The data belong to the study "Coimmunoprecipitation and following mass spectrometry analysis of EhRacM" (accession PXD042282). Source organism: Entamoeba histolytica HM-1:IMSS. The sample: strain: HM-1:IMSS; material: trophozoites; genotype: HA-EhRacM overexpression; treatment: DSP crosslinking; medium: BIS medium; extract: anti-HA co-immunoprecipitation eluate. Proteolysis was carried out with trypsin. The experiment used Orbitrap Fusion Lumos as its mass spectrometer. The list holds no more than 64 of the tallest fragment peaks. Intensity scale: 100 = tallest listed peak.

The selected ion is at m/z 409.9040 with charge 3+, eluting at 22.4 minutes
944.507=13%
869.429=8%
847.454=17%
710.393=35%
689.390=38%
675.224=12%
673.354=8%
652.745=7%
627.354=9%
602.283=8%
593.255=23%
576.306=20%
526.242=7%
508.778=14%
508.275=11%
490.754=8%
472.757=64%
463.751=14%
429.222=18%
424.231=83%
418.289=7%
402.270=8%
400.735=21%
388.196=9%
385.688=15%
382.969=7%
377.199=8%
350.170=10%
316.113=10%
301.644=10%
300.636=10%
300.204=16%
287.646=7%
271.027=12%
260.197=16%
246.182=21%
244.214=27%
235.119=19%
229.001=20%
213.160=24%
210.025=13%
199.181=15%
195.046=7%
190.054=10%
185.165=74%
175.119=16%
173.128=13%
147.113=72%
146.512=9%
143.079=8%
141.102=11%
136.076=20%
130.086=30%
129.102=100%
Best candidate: IVAPHGNHGVVK, probability 0.99
Modifications: none; Chemical formula: C55H90N18O14; Error: +1.4 ppm; Share of listed intensity explained: 53%; Protein match: 60S ribosomal protein L35a, putative (EHI_014110, B1N4V3); Species: Entamoeba histolytica
Annotated peaks:
y1-H2O 129.102
y8^2 424.231
a2 185.165
y1 147.113
y9^2 472.757
y7 710.393
y1-NH3 130.086
b2 213.160
y2 246.182
int PH 235.119
y8 847.454
y9 944.507
y3^2 173.128
y10^2 508.275
y4 402.270